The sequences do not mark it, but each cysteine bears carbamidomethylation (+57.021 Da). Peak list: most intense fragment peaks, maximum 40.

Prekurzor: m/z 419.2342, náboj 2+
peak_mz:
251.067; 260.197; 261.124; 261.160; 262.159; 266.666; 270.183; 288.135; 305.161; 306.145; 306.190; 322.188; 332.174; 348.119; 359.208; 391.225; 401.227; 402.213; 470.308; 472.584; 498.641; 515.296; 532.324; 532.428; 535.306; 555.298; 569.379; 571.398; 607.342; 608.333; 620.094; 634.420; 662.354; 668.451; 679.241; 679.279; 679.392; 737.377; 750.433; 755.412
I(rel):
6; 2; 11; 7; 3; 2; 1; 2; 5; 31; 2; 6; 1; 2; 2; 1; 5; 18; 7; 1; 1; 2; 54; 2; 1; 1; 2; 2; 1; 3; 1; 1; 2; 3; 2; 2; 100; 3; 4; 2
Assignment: SAFLPFR
P(correct): 0.99
Other candidates: nothing close
Mods: none
Elemental formula: C41H60N10O9
Error: -0.7 ppm
Explained intensity: 77%
Bonds covered: 4 of 6
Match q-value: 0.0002
Precursor neutral mass: 836.454 Da
Residues whose order the peaks leave open: L4-P5, F6-R7
Assignments: int. FL at 261.160; y4(2+) at 266.666; b3-H2O at 288.135; y2-NH3 at 305.161; b3 at 306.145; y2 at 322.188; y3-H2O at 401.227; y3-NH3 at 402.213; y4-NH3 at 515.296; y4 at 532.324; y5 at 679.392; y6 at 750.433

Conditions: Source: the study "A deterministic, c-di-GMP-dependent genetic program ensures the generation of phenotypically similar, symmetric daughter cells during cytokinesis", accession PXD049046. Sample: Myxococcus xanthus. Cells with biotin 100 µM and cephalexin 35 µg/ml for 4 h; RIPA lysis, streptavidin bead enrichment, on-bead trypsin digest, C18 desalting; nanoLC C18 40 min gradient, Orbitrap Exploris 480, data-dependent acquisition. Recorded for this sample: material: cells; treatment: biotin 100 µM and cephalexin 35 µg/ml; time: 4 h; medium: 1% CTT liquid medium; extract: streptavidin enrichment of biotinylated proteins, on-bead tryptic digest. Digestion protease: trypsin. MS instrument: Orbitrap Exploris 480 | fragmentation: HCD.